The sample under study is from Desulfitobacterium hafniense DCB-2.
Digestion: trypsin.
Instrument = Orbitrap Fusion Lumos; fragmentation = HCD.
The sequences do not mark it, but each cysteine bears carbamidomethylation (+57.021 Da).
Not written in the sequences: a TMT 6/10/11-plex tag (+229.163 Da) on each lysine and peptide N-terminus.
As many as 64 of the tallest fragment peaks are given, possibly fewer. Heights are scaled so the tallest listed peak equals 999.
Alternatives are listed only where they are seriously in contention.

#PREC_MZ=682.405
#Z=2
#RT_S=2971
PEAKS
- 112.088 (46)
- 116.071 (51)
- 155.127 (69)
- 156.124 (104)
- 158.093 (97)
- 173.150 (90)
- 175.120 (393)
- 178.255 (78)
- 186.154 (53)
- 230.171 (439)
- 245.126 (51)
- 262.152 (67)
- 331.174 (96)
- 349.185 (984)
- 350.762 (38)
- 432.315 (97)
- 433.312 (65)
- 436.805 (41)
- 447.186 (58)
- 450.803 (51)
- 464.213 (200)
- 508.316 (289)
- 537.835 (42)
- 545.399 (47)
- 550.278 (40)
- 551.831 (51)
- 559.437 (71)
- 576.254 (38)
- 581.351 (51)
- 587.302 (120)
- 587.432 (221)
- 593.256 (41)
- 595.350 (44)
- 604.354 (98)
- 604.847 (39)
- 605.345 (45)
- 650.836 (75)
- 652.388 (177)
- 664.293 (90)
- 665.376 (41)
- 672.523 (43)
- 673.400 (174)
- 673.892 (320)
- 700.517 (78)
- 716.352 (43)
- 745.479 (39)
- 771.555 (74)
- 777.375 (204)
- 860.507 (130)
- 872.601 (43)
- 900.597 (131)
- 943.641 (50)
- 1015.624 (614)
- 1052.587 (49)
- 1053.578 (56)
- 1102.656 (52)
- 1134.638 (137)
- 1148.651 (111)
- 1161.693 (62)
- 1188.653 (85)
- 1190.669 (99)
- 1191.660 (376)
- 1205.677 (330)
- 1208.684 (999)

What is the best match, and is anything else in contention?
KLAEDSSR
Reliability: secure, 99%

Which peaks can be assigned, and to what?
R-NH3 immonium (112.09), y1-NH3 (158.09), y1 (175.12), whole tag (230.17), y2-NH3 (245.13), y2 (262.15), y3-H2O (331.17), y3 (349.19), y4-NH3 (447.19), b4++ (450.80), y4 (464.21), b5++ (508.32), b6++ (551.83), a1 (559.44), b1 (587.43), y5 (593.26), b7++ (595.35), y6 (664.29), a2 (672.52), p-H2O++ (673.40), p-NH3++ (673.89), b2 (700.52), b3 (771.56), y7 (777.38), a4 (872.60), b4 (900.60), b5 (1015.62), b6 (1102.66)